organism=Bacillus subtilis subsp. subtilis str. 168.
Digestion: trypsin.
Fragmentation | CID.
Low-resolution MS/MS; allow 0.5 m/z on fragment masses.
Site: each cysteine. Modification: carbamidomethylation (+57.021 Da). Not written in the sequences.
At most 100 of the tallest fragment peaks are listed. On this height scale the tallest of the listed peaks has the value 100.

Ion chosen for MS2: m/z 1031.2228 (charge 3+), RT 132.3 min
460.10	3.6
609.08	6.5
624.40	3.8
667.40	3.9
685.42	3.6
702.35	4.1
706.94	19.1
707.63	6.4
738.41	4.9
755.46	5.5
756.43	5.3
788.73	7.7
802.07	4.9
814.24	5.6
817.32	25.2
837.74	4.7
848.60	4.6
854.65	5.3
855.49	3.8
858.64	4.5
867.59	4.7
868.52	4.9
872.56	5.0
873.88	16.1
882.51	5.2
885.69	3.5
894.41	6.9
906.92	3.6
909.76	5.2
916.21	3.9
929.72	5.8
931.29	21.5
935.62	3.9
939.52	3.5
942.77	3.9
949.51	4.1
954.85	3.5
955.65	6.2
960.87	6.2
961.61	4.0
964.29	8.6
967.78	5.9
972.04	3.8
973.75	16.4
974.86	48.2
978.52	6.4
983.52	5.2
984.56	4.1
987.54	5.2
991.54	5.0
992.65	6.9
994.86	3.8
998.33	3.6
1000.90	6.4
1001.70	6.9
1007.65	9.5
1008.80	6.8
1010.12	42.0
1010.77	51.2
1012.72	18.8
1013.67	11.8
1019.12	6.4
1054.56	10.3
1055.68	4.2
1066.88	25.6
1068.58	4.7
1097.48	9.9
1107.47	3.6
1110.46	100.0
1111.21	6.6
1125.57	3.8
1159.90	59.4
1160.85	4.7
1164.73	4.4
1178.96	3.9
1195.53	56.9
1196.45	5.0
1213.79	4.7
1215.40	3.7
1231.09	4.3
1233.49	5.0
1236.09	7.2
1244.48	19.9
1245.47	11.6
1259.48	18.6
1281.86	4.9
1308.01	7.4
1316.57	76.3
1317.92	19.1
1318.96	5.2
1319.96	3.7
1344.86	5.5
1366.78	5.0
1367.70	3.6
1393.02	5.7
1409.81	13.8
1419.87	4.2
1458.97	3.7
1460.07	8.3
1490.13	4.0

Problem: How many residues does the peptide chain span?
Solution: It has 30 residues.

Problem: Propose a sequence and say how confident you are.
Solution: {"TATSVDQAVSIASDIGYPVLVRPSYVLGGR": "99%"}

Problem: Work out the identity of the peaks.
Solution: 460.10 = b5 | 706.94 = y13++ | 817.32 = y15++ | 848.60 = y8 | 873.88 = y16++ | 931.29 = y17++ | 974.86 = y18++ | 1010.12 = y19++ | 1066.88 = y20++ | 1110.46 = y21++ | 1159.90 = y22++ | 1195.53 = y23++ | 1259.48 = y24++ | 1316.57 = y25++ | 1409.81 = y27++